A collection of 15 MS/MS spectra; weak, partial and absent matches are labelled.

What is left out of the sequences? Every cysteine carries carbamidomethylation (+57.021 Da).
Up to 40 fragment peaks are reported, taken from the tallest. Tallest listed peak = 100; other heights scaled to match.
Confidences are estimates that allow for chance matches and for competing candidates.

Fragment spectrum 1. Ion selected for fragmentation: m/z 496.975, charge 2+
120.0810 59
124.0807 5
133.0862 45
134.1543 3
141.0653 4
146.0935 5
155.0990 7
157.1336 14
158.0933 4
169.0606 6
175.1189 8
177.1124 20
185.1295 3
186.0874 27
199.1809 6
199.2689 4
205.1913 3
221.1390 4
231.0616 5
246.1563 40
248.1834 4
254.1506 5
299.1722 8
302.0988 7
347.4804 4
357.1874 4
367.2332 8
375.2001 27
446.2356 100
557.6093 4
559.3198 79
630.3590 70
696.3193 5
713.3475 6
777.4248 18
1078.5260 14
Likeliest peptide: no peptide assigned

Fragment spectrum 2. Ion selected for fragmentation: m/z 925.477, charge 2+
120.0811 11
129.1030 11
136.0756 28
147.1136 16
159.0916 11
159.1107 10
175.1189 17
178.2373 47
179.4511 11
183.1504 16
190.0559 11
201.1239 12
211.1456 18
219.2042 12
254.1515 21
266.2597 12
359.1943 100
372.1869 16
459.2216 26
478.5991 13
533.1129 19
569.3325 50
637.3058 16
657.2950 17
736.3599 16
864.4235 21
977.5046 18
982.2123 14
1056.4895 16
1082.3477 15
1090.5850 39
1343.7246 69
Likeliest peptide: none found

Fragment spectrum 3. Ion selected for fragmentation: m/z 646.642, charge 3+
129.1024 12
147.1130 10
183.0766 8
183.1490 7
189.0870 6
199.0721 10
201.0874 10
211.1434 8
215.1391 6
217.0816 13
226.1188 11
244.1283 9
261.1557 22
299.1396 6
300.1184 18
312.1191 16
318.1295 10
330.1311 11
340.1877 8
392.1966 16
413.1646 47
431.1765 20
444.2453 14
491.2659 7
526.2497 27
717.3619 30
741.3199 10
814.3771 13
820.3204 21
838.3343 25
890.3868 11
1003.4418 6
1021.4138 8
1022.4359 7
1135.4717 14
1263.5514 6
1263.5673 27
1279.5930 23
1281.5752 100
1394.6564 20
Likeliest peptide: unidentified

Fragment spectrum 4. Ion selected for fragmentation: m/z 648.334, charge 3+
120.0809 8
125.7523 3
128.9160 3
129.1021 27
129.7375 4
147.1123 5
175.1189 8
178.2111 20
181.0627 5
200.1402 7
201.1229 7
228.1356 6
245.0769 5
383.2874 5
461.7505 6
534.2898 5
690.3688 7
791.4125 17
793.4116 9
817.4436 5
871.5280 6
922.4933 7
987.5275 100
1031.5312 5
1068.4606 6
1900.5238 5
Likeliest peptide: EDINLGDAKPVTGVDMIR
Probability correct: 0.90
Modifications: none
Elemental formula: C82H139N23O29S
Theoretical neutral mass: 1941.9830 Da
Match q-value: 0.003
Species: Trichoplusia ni
Order taken from the database: E1-D2, N4-K9, P10-V11, G13-I17
Matched peaks:
- 175.1189: y(1)
- 200.1402: int. AK
- 201.1229: int. VT
- 228.1356: int. IN
- 245.0769: b(2)
- 690.3688: y(6)
- 791.4125: y(7)
- 793.4116: y(15)²⁺
- 987.5275: y(9)

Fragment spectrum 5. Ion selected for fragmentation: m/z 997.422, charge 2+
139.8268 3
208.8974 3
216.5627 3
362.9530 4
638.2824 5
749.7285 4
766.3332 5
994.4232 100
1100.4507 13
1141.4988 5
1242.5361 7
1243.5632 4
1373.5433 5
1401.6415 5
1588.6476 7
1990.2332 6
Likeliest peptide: FCDETVTGENGYPWYR
Probability correct: 0.60
Matched peaks:
- 1141.4988: y(9)
- 1242.5361: y(10)
- 1373.5433: b(12)

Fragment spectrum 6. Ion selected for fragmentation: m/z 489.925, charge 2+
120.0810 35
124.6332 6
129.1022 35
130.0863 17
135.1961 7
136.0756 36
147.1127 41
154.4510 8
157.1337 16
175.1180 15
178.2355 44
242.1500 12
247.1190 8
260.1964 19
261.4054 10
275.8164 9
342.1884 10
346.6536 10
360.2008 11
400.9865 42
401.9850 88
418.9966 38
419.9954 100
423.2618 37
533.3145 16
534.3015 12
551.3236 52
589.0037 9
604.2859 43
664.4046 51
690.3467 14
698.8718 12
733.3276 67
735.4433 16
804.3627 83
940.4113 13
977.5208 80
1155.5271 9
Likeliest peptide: unidentified

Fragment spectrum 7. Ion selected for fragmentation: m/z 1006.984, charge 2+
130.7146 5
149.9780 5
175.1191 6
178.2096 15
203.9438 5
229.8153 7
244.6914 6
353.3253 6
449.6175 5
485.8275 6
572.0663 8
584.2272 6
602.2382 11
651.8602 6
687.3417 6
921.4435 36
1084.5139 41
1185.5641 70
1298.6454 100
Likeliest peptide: not identified

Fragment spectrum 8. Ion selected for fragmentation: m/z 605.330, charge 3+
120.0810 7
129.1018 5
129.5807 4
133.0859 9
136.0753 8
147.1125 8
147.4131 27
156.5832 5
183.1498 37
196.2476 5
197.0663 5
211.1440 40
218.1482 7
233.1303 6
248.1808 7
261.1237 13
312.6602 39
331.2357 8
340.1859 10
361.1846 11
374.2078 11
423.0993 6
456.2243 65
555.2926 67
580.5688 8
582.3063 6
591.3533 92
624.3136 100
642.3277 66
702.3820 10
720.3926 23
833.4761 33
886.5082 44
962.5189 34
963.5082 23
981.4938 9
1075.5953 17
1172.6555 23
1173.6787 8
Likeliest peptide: no reliable match

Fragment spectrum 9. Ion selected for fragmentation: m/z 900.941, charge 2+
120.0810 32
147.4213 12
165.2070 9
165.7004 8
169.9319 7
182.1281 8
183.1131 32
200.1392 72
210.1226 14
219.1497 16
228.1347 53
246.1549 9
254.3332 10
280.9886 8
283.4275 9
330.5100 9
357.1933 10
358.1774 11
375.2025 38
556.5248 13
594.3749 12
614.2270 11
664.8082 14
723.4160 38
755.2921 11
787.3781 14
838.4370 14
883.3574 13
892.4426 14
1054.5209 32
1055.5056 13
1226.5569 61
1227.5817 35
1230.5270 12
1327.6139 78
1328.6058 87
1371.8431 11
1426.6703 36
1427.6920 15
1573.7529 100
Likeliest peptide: VQFYRNTTIDDETAK
Probability correct: 0.40
Matched peaks:
- 120.0810: imm. F
- 200.1392: a(2)
- 210.1226: b(2)-H2O
- 228.1347: b(2)
- 357.1933: b(3)-H2O
- 358.1774: b(3)-NH3
- 375.2025: b(3)
- 787.3781: y(13)²⁺
- 1426.6703: y(12)
- 1573.7529: y(13)

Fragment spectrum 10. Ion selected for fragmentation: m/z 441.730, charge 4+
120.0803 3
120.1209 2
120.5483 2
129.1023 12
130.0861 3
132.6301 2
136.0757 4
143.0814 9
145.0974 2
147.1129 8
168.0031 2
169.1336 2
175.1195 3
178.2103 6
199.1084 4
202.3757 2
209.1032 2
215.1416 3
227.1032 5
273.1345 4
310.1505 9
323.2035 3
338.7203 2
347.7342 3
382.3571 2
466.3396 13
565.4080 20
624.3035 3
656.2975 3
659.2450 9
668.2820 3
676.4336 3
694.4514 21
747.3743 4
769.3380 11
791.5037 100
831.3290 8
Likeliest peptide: unidentified

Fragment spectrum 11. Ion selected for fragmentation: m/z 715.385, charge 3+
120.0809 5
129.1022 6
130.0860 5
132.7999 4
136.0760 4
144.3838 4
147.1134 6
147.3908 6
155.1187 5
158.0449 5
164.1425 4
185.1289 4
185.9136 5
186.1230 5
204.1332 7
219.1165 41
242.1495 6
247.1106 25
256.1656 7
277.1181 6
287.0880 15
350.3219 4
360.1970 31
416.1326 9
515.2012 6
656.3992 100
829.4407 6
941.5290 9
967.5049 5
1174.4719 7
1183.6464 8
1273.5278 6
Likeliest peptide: no peptide assigned

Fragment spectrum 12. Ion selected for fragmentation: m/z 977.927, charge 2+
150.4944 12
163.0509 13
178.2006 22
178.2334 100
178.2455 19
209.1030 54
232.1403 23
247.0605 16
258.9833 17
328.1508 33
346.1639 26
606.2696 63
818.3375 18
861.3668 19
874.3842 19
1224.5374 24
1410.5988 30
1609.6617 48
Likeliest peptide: no reliable match

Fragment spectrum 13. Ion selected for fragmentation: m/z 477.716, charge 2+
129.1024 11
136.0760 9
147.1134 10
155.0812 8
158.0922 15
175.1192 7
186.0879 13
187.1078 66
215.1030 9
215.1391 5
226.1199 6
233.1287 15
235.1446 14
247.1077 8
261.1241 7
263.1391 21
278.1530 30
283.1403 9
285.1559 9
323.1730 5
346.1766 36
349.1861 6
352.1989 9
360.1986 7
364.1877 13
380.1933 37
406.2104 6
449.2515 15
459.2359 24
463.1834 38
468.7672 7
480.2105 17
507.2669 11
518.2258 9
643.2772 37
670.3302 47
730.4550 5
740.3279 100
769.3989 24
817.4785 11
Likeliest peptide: DVPYSDMK
Probability correct: 0.85
Modifications: none
Elemental formula: C41H63N9O15S
Theoretical neutral mass: 953.4164 Da
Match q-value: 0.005
Order taken from the database: D1-V2, S5-D6
Matched peaks:
- 129.1024: y(1)-H2O
- 136.0760: imm. Y
- 147.1134: y(1)
- 187.1078: a(2)
- 215.1030: b(2)
- 261.1241: y(2)-NH3
- 278.1530: y(2)
- 463.1834: y(4)-NH3
- 480.2105: y(4)
- 643.2772: y(5)
- 740.3279: y(6)

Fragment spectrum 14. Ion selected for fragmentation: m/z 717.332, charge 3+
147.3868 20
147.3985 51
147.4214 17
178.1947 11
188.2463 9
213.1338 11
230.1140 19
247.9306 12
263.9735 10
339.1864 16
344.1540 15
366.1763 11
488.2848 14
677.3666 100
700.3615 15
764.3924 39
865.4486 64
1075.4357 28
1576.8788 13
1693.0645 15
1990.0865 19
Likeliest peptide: not identified

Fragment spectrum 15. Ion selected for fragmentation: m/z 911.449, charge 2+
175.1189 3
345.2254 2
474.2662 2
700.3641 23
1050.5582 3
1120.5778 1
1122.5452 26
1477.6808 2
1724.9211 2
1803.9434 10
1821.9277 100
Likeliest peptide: SSTDRGNSLESTLEVAR
Probability correct: 0.60
Matched peaks:
- 175.1189: y(1)
- 345.2254: y(3)
- 474.2662: y(4)
- 1477.6808: b(14)

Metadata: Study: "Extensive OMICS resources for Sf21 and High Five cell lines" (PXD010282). The study's record names Spodoptera frugiperda and Trichoplusia ni. Proteolysis was carried out with trypsin. Fragment peaks have been charge-reduced to 1+ wherever their charge could be determined.